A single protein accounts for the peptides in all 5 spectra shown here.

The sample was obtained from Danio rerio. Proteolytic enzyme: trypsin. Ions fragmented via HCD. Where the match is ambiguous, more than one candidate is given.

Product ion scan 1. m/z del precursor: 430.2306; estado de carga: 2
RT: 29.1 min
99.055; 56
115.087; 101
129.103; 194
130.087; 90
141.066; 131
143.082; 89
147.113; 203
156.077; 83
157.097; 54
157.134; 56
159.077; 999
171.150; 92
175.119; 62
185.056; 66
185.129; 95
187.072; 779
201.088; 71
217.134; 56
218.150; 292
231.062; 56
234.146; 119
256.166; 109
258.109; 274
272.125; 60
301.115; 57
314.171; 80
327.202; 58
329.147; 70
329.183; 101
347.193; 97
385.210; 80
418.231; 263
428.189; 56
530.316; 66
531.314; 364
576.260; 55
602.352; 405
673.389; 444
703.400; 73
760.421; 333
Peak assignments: y1+ +K 147.113; y2+ +A 218.150; y3+ +E 347.193; y4+ +A 418.231; y5+ +L 531.314; y6+ +A 602.352; y7+ +A 673.389; b2+ +DA 187.072; b3+ +A 258.109; b4+ +A 329.147; y1-H2O+ 129.103; y1-NH3+ 130.087; y3-H2O+ 329.183; a2+ 159.077; internal AA-CO 115.087; internal AA 143.082; internal AL-CO 157.134; internal AL 185.129; internal AE 201.088; internal AAL 256.166; internal AEA 272.125; internal LAE 314.171; internal AAAL 327.202; internal ALAE 385.210
Peptide: DAAALAEAK
Probability: 99%

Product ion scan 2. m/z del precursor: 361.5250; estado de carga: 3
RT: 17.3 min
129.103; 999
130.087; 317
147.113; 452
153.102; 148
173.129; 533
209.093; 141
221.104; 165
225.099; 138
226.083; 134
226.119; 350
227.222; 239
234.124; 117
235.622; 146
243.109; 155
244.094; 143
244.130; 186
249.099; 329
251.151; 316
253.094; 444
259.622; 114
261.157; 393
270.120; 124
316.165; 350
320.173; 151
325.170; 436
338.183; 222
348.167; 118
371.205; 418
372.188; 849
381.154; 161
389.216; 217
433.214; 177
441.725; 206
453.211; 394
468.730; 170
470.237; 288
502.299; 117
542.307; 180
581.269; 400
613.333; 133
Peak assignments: y1+ +K 147.113; y2+ +N 261.157; y3+ +Q 389.216; y4+ +L 502.299; y7++ +HDQ 441.725; b3+ +SLH 338.183; b4+ +D 453.211; b5+ +Q 581.269; b8++ +LQN 468.730; y1-H2O+ 129.103; y1-NH3+ 130.087; y2-NH3+ 244.130; y3-H2O+ 371.205; y3-NH3+ 372.188; y5-NH3+ 613.333; y7-NH3++ 433.214; b3-H2O+ 320.173; a2+ 173.129; internal HD-CO 225.099; internal QN 243.109; internal DQ 244.094; internal LH 251.151; internal HD 253.094; internal HDQ 381.154
Peptide: SLHDQLQNK
Probability: 99%

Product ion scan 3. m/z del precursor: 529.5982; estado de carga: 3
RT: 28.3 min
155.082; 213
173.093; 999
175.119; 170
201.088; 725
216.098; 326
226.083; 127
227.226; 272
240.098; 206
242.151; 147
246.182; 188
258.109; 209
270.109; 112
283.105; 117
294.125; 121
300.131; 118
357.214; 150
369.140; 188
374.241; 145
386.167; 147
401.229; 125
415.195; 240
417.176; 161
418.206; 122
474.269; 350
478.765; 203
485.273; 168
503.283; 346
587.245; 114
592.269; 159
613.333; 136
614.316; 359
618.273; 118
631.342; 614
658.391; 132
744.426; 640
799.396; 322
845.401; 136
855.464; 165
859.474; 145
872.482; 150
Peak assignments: y2+ +VK 246.182; y3+ +Q 374.241; y4+ +E 503.283; y5+ +Q 631.342; y6+ +L 744.426; y7+ +Q 872.482; b2+ +AE 201.088; b6+ 587.245; y3-NH3+ 357.214; y4-H2O+ 485.273; y5-H2O+ 613.333; y5-NH3+ 614.316; y7-NH3+ 855.464; b3-H2O+ 270.109; a2+ 173.093; internal SQ 216.098; internal QE-H2O 240.098; internal QL 242.151; internal QE 258.109; internal QGN 300.131; internal QEQ 386.167
Peptide: AESQGNQQLQEQVK
Probability: 99%

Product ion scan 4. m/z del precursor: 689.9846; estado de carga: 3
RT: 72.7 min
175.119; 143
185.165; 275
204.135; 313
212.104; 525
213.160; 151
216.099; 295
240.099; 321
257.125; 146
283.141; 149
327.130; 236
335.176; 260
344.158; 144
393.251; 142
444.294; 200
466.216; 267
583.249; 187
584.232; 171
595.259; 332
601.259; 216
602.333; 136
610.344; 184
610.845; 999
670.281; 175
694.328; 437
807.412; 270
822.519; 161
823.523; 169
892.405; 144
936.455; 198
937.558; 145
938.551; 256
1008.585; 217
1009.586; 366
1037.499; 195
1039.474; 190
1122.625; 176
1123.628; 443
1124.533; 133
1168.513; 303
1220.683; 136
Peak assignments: y2+ +GK 204.135; y3+ +M 335.176; y4+ +M 466.216; y5+ +E 595.259; y6+ +V 694.328; y7+ +I 807.412; y8+ +E 936.455; y9+ +T 1037.499; y10+ +S 1124.533; b2+ +QQ 257.125; b3+ +S 344.158; b5+ +QE 601.259; b2-NH3+ 240.099; b3-NH3+ 327.130; b5-H2O+ 583.249; b5-NH3+ 584.232; b6-H2O+ 670.281; internal IV-CO 185.165; internal IV 213.160; internal QS 216.099
Peptide: QQSQESQQSTEIVEMMGK
Probability: 99%

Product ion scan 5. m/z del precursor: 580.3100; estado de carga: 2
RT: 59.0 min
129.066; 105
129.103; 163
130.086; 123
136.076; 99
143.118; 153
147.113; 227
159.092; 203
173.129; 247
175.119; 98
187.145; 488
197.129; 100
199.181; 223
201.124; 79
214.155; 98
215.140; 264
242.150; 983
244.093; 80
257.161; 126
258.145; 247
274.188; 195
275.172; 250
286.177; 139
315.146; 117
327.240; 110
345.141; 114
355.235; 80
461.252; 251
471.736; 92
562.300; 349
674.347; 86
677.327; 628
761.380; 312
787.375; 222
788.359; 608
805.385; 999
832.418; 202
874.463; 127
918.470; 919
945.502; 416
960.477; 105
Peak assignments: y1+ +K 147.113; y2+ +Q 275.172; y3+ +W 461.252; y4+ +T 562.300; y5+ +D 677.327; y6+ +Q 805.385; y7+ +I 918.470; b2+ +AG 129.066; b3+ +I 242.150; b4+ +I 355.235; y1-H2O+ 129.103; y1-NH3+ 130.086; y2-H2O+ 257.161; y2-NH3+ 258.145; y6-H2O+ 787.375; y6-NH3+ 788.359; a3+ 214.155; a4+ 327.240; internal QD 244.093; internal WQ 315.146; internal QDT 345.141; imm(W) 159.092
Peptide: AGIIQDTWQK
Probability: 99%

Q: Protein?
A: Ribosome-binding protein 1a (rrbp1a, B8A4D7).

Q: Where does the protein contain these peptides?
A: AGIIQDTWQK (537-546), DAAALAEAK (770-778), QQSQESQQSTEIVEMMGK (1032-1049), AESQGNQQLQEQVK (1122-1135), SLHDQLQNK (1316-1324).

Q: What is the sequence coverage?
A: In residues: 60 of 1336, or 4%.